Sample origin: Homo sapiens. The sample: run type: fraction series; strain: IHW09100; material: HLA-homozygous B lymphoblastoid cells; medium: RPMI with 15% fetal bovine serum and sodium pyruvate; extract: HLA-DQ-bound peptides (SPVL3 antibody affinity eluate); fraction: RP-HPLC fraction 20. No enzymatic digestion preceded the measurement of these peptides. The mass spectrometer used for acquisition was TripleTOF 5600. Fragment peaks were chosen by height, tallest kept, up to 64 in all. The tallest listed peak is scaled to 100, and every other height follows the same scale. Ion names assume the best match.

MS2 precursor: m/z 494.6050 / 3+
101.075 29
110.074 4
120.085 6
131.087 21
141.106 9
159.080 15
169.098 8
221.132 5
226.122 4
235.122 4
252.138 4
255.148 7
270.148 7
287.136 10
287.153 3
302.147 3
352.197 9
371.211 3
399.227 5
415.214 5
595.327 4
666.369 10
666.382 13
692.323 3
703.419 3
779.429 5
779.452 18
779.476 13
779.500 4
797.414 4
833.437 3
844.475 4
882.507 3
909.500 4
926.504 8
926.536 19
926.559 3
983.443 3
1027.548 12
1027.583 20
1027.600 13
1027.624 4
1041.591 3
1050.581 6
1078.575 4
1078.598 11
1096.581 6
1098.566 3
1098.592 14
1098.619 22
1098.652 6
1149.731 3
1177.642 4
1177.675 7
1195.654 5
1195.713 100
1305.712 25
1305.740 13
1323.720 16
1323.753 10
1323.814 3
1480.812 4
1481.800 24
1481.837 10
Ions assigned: imm H = 110.07; b2 = 159.08; internal PAT-H2O = 252.14; y2 = 255.15; internal PAT = 270.15; b3 = 287.14; y3 = 352.20; y11³⁺ = 399.23; y5 = 595.33; y6 = 666.37; y7 = 779.45; y8-NH3 = 909.50; y8 = 926.54; y9 = 1027.58; y10 = 1098.59; y11-H2O = 1177.64; y11 = 1195.65; y12-H2O = 1305.71; y12 = 1323.72; parent = 1481.80
Peptide matches:
* SAQPATFLARSPHV (0.99)
Modified residues: none
Elemental formula: C66H104N20O19
Theoretical neutral mass: 1480.7787 Da
Precursor mass error: +9.8 ppm
Intensity explained: 35%
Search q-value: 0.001
Protein's organism: Homo sapiens
Observed mass: 1480.793 Da